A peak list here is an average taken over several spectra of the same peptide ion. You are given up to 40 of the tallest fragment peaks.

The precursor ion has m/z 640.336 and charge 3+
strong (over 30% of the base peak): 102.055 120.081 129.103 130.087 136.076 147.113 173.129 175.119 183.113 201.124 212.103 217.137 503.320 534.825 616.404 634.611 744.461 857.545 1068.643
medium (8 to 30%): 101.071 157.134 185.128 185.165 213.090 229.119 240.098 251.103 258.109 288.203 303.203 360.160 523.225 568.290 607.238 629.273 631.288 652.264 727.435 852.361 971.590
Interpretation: MLDYEQAPNIQLSIGVK
Reliability: 99%
Mods: none
Chemical formula: C85H139N21O27S
Calculated monoisotopic mass: 1917.9870 Da
From protein: Desmoglein-4 (DSG4, Q86SJ6)
Peaks accounted for:
101.071	immonium Q
102.055	immonium E
129.103	y1-H2O
130.087	y1-NH3
136.076	immonium Y
147.113	y1
173.129	internal-LS-CO
183.113	internal-LS-H2O
201.124	internal-LS
212.103	internal-PN
217.137	a2
229.119	internal-LD
240.098	internal-EQ-H2O
258.109	internal-EQ
303.203	y3
360.160	b3
503.320	y5
523.225	b4
534.825	y10^2
616.404	y6
652.264	b5
727.435	y7-NH3
744.461	y7
857.545	y8
971.590	y9
1068.643	y10

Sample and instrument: The analysed material came from Homo sapiens. Peptides were fragmented with HCD.